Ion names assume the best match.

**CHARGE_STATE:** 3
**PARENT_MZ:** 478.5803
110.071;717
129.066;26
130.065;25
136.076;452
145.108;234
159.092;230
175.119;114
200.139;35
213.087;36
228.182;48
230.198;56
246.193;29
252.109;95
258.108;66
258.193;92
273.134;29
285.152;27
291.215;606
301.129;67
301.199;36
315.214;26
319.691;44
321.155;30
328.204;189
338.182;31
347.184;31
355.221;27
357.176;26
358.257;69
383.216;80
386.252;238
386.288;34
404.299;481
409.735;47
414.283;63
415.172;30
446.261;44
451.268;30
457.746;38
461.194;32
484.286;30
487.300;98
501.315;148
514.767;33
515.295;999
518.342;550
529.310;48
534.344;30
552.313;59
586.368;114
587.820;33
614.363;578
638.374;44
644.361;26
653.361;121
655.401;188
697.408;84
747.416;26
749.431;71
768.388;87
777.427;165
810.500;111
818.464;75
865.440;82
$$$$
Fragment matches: y1+ (175.119), y2+ (338.182), y3+ (451.268), y4+ (552.313), y5+ (653.361), y6+ (768.388), y7+ (865.440), b2+ (383.216), b3++ (285.152), y2-NH3+ (321.155), a2+ (355.221), immonium H (110.071), immonium Y (136.076), immonium W (159.092), tag ion (145.108)
Matches:
#1 [iTRAQ4plex]-THWPN[Deamidated]TTIYR: probable, 95%
PTMs: an iTRAQ 4-plex tag on the N-terminus and deamidation on N5 | Elemental formula: C63[13C]3H96N17[15N]O18 | Mass error: -2.1 ppm | Matched intensity: 28% | Bonds covered: 8 of 9 | Taxon: Mus musculus | Observed mass: 1432.719 Da | Order not shown by the fragments: T1-H2

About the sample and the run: The biological material was derived from Mus musculus. Conditions of this sample: material: sperm; itraq mix: Cmtm4 knockout and wild type. Peptides were generated by digestion with trypsin. Instrument for these spectra: Q Exactive.